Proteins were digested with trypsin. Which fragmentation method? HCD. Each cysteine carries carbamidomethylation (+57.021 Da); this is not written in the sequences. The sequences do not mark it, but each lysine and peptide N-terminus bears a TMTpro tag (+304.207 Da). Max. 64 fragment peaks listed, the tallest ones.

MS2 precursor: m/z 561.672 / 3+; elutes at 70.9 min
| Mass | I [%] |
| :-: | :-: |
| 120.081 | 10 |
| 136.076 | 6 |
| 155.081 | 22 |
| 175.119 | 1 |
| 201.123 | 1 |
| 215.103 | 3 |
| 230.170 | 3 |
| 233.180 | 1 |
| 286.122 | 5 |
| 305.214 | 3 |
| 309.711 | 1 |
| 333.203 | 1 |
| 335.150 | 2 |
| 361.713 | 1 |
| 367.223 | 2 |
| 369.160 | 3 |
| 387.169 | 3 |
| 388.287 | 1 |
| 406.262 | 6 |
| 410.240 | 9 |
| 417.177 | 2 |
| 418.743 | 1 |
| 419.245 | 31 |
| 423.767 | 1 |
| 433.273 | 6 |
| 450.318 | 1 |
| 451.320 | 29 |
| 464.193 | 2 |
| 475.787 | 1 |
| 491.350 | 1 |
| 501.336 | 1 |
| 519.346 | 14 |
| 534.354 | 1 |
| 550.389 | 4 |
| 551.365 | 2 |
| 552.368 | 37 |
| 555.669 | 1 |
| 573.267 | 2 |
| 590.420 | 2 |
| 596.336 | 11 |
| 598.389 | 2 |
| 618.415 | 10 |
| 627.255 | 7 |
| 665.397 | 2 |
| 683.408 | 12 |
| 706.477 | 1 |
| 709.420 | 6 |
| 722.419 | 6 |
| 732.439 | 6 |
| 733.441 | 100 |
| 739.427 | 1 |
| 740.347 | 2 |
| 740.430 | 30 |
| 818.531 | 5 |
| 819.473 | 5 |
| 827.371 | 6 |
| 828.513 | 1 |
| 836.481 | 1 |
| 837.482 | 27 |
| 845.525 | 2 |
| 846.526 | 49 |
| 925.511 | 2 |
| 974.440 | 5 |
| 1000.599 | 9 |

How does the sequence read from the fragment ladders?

The precursor m/z of 561.672 at charge 3+ translates to a neutral mass of 1681.994 Da.

Reading the y ions from the C-terminus, with water plus a proton (19.018) as the start:
y1 451.320: +432.302 = K(+304.21)
y2 552.368: +101.048 = T
y3 683.408: +131.040 = M
y4 740.430: +57.022 = G
y5 837.482: +97.052 = P
How far from the last y ion to MH+? 845.52 = an unassigned stretch

We read the b series from the N-terminus, starting from a proton (1.007):
b1 406.262: +405.255 = T with the terminal +304.21
b2 519.346: +113.084 = L/I
b3 618.415: +99.069 = V
b4 733.441: +115.026 = D
b5 846.526: +113.085 = L/I
b7 1000.599: +154.073 = a gap (could be G + P, in either order)
Going from the last b ion to the whole peptide (MH+ minus water): 664.39 = an unassigned stretch

The spectrum matches TLVDLPGMTK, whose calculated mass is 1681.993 Da. The steps do not tell L from I, so the letters chosen there are not shown by the ladders.

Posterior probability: 99%
Annotated peaks: 733.441 [b4], 846.526 [b5], 552.368 [y2], 419.245 [y5++], 740.430 [y4], 451.320 [y1], 837.482 [y5], 155.081 [PG internal], 519.346 [b2], 683.408 [y3], 618.415 [b3], 410.240 [y5-H2O++], 1000.599 [b7], 406.262 [b1], 722.419 [y4-H2O], 819.473 [y5-H2O], 286.122 [PGM internal], 818.531 [a5], 215.103 [VD internal], 305.214 [intact tag], 387.169 [PGMT internal], 665.397 [y3-H2O], 590.420 [a3], 534.354 [y2-H2O], 361.713 [y4-H2O++], 475.787 [y6++], 491.350 [a2], 828.513 [b5-H2O], 501.336 [b2-H2O], 555.669 [precursor-H2O+++], 333.203 [y3-H2O++]